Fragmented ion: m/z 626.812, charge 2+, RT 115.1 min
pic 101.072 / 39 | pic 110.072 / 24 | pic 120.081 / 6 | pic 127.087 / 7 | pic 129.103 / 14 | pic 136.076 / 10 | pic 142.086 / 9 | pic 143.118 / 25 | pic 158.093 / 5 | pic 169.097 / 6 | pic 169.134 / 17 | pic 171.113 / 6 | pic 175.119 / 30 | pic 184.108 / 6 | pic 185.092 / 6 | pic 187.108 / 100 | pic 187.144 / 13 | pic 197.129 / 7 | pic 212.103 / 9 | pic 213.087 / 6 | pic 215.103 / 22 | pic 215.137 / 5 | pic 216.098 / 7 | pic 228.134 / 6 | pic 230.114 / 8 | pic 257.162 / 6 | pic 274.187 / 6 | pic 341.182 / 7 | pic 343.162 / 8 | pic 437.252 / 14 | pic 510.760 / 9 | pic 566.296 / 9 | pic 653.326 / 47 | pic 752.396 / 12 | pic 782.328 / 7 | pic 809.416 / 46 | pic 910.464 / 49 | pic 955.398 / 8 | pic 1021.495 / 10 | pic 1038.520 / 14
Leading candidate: DVQTGVSEYVR (very strong, 99%)
PTMs: none
Formula: C53H85N15O20
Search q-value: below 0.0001
Protein: ADP-L-glycero-D-manno-heptose-6-epimerase (hldD, Q7WGU9)
Position in protein: 313-323
Organism: Bordetella bronchiseptica
Order taken from the database: D1-V2
Interpreted peaks: 187.108 [a2]; 910.464 [y8]; 653.326 [y5]; 809.416 [y7]; 101.072 [immonium Q]; 175.119 [y1]; 215.103 [b2]; 1038.520 [y9]; 437.252 [y3]; 752.396 [y6]; 136.076 [immonium Y]; 1021.495 [y9-NH3]; 510.760 [y9-H2O++]; 212.103 [int QT-H2O]; 566.296 [y4]; 343.162 [b3]; 230.114 [int QT]; 228.134 [int VQ]; 274.187 [y2]; 257.162 [y2-NH3]; 158.093 [y1-NH3]

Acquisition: The sample is from Bordetella bronchiseptica. Experimental condition: material: cells; medium: Stainer-Scholte medium. Proteins were digested with trypsin. Run on Q Exactive.